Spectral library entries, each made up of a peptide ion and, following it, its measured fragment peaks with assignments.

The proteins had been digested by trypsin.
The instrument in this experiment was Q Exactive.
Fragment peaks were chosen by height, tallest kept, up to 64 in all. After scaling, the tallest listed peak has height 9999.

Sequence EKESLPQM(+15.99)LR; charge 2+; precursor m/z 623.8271
picco 989.505 int. 3117 (y(8))
picco 971.483 int. 366 (y(8)-H2O)
picco 925.508 int. 3108 (y(8)-CH4SO)
picco 890.470 int. 872
picco 860.465 int. 2658 (y(7))
picco 796.467 int. 1254 (y(7)-CH4SO)
picco 773.431 int. 594 (y(6))
picco 660.349 int. 7211 (y(5))
picco 614.821 int. 343 (prec-H2O++)
picco 612.247 int. 402
picco 596.350 int. 6581 (y(5)-CH4SO)
picco 587.304 int. 845 (b(5))
picco 569.288 int. 1367 (b(5)-H2O)
picco 559.301 int. 691 (y(9)++)
picco 551.278 int. 806
picco 541.295 int. 1216
picco 523.286 int. 365
picco 510.427 int. 429
picco 474.217 int. 472 (b(4))
picco 468.754 int. 461
picco 456.204 int. 693 (b(4)-H2O)
picco 438.195 int. 430
picco 432.049 int. 615
picco 405.213 int. 414
picco 399.431 int. 1142
picco 387.187 int. 2069 (b(3))
picco 370.377 int. 1146
picco 369.177 int. 1221 (b(3)-H2O)
picco 351.166 int. 621
picco 344.427 int. 1044
picco 344.380 int. 676
picco 321.064 int. 1052
picco 300.008 int. 776
picco 263.691 int. 618
picco 258.145 int. 480 (b(2))
picco 247.942 int. 575
picco 240.134 int. 3735 (b(2)-H2O)
picco 233.588 int. 372
picco 222.124 int. 1328
picco 220.419 int. 716
picco 215.138 int. 552
picco 208.338 int. 540
picco 202.082 int. 557
picco 197.241 int. 434
picco 195.112 int. 552
picco 186.990 int. 466
picco 185.128 int. 403
picco 181.060 int. 364
picco 175.118 int. 1306 (y(1))
picco 169.096 int. 1792
picco 157.133 int. 839
picco 147.112 int. 506
picco 146.036 int. 480
picco 141.102 int. 1343
picco 139.470 int. 814
picco 136.075 int. 770
picco 133.342 int. 474
picco 129.102 int. 9999
picco 127.606 int. 604
picco 122.231 int. 437
picco 120.081 int. 525
picco 110.071 int. 719
picco 108.004 int. 402
picco 102.055 int. 539 (a(1))
P(correct): 0.99

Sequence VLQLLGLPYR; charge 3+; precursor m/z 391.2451
picco 624.407 int. 159 (b(6))
picco 612.388 int. 144
picco 605.338 int. 1214 (y(5))
picco 579.383 int. 167
picco 557.978 int. 112
picco 511.320 int. 252
picco 510.498 int. 145
picco 494.296 int. 253
picco 468.839 int. 157
picco 466.301 int. 260
picco 454.301 int. 314 (b(4))
picco 435.233 int. 4614 (y(3))
picco 432.079 int. 214
picco 418.206 int. 592 (y(3)-NH3)
picco 417.222 int. 179 (y(3)-H2O)
picco 409.281 int. 187
picco 399.536 int. 139
picco 399.479 int. 270
picco 398.239 int. 150
picco 395.226 int. 309
picco 383.266 int. 246
picco 370.485 int. 207
picco 370.432 int. 266
picco 356.071 int. 144
picco 355.272 int. 143
picco 355.232 int. 161 (LQL internal)
picco 344.490 int. 336
picco 344.443 int. 267
picco 341.218 int. 532 (b(3))
picco 338.180 int. 544 (y(2))
picco 321.141 int. 196
picco 321.097 int. 113
picco 300.084 int. 210
picco 284.010 int. 150
picco 281.032 int. 179
picco 263.740 int. 184
picco 247.995 int. 248
picco 242.149 int. 380
picco 233.619 int. 242
picco 233.128 int. 252
picco 227.175 int. 138
picco 220.456 int. 234
picco 218.121 int. 320 (y(3)++)
picco 214.154 int. 223
picco 213.159 int. 392 (b(2))
picco 208.376 int. 194
picco 206.092 int. 124
picco 197.263 int. 145
picco 185.164 int. 543 (a(2))
picco 175.118 int. 1716 (y(1))
picco 171.112 int. 147
picco 167.033 int. 1871
picco 158.092 int. 170 (y(1)-NH3)
picco 153.099 int. 132
picco 149.023 int. 9999
picco 146.058 int. 215
picco 143.117 int. 259
picco 139.495 int. 254
picco 136.075 int. 130 (Imm-Y)
picco 129.102 int. 179
picco 127.625 int. 162
picco 120.080 int. 245
picco 116.070 int. 148
picco 101.071 int. 696 (Imm-Q)
P(correct): 0.99